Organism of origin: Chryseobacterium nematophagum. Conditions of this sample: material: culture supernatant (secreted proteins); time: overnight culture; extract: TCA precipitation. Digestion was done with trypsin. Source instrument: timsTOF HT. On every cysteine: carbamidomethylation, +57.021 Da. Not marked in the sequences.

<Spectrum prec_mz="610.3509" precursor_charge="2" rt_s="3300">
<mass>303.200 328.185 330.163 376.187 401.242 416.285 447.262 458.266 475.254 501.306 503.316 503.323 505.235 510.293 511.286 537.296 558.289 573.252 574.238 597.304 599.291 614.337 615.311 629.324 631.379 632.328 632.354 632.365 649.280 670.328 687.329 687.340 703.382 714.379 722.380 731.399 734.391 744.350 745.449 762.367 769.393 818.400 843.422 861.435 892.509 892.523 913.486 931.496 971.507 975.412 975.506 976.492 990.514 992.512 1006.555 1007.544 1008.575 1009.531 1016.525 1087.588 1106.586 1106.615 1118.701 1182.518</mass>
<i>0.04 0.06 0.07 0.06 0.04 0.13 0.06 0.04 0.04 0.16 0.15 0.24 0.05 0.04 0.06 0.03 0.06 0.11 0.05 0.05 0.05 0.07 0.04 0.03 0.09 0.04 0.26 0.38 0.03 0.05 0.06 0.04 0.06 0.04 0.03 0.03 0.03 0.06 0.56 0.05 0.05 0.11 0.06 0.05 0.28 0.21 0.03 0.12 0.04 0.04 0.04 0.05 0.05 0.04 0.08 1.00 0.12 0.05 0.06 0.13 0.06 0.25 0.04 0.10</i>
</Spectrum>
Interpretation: LVDFLQ(deam)SIGVK
Assignment confidence: 99%
Runners-up: none
PTMs: deamidation on Q6 | Molecular formula: C57H94N12O17 | Calculated mass: 1218.6860 Da | Cleavages seen: 8 of 10 | Precursor neutral mass: 1218.687 Da
Labelled peaks: y3 303.200, b3 328.185, internal-LQ(deam)S 330.163, internal-DFL 376.187, y4 416.285, a4 447.262, b4 475.254, y5 503.316, y6 632.365, y7 745.449, y8 892.509, y9-NH3 990.514, y9 1007.544, y10 1106.615